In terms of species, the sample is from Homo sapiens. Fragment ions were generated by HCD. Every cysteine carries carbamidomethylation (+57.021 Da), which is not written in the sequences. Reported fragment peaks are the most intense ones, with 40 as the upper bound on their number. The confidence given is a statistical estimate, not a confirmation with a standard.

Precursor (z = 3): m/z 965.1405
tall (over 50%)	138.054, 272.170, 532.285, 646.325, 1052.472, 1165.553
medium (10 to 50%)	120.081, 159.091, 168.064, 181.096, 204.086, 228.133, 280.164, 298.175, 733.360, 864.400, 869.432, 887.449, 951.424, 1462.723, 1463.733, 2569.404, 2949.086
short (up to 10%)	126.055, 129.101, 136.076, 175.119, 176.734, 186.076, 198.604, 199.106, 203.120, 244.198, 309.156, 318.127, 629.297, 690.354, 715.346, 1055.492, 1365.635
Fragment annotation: 175.12 = y(1); 272.17 = y(2); 532.29 = y(4); 646.33 = y(5); 733.36 = y(6); 864.40 = y(7); 951.42 = y(8); 1052.47 = y(9); 1165.55 = y(10); 1462.72 = y(13); 887.45 = b(8); 629.30 = y(5)-NH3; 715.35 = y(6)-H2O; 298.18 = b(3)-H2O; 869.43 = b(8)-H2O; 1055.49 = b(9)-H2O; 181.10 = int. PT-H2O; 199.11 = int. PT; 228.13 = int. VQ; 318.13 = int. WM; 136.08 = imm. Y; 159.09 = imm. W; 1463.73 = y(13) isotope
Top candidate: ITTSQDLQWMVQPTVITSMSNPYPR 90%
Chemical formula: C127H201N33O40S2
Share of listed intensity explained: 76%
Bonds covered: 11 of 24
Organism: Homo sapiens
Order not fixed by the main ion series: I1-Q8, W9-Q12, P13-V15, P22-Y23